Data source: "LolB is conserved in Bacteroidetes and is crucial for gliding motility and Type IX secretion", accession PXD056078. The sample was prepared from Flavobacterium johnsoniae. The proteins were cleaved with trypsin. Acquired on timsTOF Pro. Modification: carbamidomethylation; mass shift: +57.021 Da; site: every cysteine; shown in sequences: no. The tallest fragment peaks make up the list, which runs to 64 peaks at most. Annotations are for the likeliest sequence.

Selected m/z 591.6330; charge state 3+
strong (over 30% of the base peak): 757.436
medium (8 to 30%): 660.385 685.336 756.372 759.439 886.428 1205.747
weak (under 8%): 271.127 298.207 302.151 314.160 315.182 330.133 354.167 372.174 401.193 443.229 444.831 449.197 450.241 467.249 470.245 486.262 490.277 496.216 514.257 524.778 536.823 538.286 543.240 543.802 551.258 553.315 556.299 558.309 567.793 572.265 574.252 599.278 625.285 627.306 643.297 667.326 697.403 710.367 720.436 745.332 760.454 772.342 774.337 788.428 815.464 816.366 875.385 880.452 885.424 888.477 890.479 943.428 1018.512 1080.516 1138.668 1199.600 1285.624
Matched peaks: 490.277 -> y4, 660.385 -> y6 +GL, 757.436 -> y7 +P, 888.477 -> y8 +M, 372.174 -> b3 +EIE, 556.299 -> b5 +LA, 685.336 -> b6 +E, 756.372 -> b7 +A, 885.424 -> b8 +E, 1199.600 -> y11-H2O, 354.167 -> b3-H2O, 467.249 -> b4-H2O, 538.286 -> b5-H2O, 667.326 -> b6-H2O, 302.151 -> int. GLM, 470.245 -> int. PGLMA
Plausible peptides:
#1 EIELAEAEMPGLMALR: 99%
Modified residues: none
Elemental formula: C76H129N19O25S2
Monoisotopic mass: 1771.8848 Da
Matched intensity: 56%
Backbone bonds with an ion: 8 of 15
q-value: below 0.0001
Protein's organism: Flavobacterium johnsoniae
Order not shown by the fragments: E1-E3, L4-A5, G11-L12, M13-R16